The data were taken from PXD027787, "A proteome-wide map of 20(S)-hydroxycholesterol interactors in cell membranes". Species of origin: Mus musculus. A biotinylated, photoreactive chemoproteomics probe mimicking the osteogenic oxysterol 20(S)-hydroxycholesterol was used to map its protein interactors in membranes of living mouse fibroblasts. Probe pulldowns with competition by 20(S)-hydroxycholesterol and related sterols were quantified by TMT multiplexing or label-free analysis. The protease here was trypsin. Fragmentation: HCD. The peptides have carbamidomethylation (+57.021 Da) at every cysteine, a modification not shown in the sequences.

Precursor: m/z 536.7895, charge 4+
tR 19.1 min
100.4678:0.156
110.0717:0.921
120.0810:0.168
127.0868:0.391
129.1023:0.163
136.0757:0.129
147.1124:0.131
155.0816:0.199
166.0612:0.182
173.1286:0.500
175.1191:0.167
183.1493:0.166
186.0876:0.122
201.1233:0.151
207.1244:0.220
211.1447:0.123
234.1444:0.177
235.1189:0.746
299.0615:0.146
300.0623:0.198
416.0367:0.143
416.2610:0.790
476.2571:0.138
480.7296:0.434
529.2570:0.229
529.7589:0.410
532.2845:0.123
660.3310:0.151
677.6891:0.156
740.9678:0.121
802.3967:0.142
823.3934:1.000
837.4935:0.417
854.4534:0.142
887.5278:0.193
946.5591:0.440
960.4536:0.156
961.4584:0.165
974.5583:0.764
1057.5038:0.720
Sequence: LSALRPVVNHPHYEDAGLR
Estimated confidence: confident, 99%
Modifications: none | Formula: C95H150N30O27 | Precursor error: +0.1 ppm | Matched intensity: 58% | From protein: Protein C-mannosyl-transferase DPY19L1 (Dpy19l1, A6X919) | Residues: 635-653 | Taxon: Mus musculus | Measured neutral mass: 2143.129 Da | Stretches of unproven order: A3-R5, P6-H10, E14-D15, A16-L18
Fragment ions: y(1) = 175.12, y(4) = 416.26, y(6) = 660.33, y(7) = 823.39, y(8) = 960.45, y(8)++ = 480.73, y(9) = 1057.50, y(9)++ = 529.26, y(14)++ = 802.40, y(18)+++ = 677.69, b(2) = 201.12, a(2) = 173.13, precursor-H2O++++ = 532.28, HP-CO internal = 207.12, HP internal = 235.12, immonium H = 110.07, immonium Y = 136.08, y(8) M+1 = 961.46